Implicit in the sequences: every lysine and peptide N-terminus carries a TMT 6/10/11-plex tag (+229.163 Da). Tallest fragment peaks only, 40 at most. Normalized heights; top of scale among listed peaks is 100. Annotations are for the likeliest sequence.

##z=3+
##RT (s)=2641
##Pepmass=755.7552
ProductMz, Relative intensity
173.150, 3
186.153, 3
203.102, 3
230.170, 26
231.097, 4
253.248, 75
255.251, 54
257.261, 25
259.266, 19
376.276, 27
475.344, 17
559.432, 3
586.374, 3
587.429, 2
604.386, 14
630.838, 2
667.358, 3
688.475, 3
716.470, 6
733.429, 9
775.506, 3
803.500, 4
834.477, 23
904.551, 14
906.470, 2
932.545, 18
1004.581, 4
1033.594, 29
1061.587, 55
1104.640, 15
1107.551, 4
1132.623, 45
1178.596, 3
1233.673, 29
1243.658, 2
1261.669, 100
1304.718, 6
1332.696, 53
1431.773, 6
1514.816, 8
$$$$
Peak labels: 376.276 = y_1 | 475.344 = y_2 | 604.386 = y_3 | 733.429 = y_4 | 834.477 = y_5 | 1004.581 = y_7 | 667.358 = y_10^2 | 587.429 = b_1 | 716.470 = b_2 | 803.500 = b_3 | 932.545 = b_4 | 1061.587 = b_5 | 1132.623 = b_6 | 1261.669 = b_7 | 1332.696 = b_8 | 1431.773 = b_9 | 586.374 = y_3-H2O | 1243.658 = b_7-H2O | 1514.816 = b_10-H2O | 559.432 = a_1 | 688.475 = a_2 | 775.506 = a_3 | 904.551 = a_4 | 1033.594 = a_5 | 1233.673 = a_7 | 1304.718 = a_8 | 203.102 = int. TE-CO | 231.097 = int. TE | 230.170 = cleaved tag
Putative peptide: KESEEAEAVTEEVK, 99%
Intensity explained: 72%
Bonds covered: 13 of 13
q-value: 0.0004
Organism: Pisum sativum

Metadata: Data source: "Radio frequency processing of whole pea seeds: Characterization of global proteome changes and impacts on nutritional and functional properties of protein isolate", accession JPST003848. The biological material was derived from Lathyrus oleraceus subsp. oleraceus. Experimental condition: material: seed protein isolate. For digestion, trypsin was used. Tandem mass spectra were obtained on Q Exactive.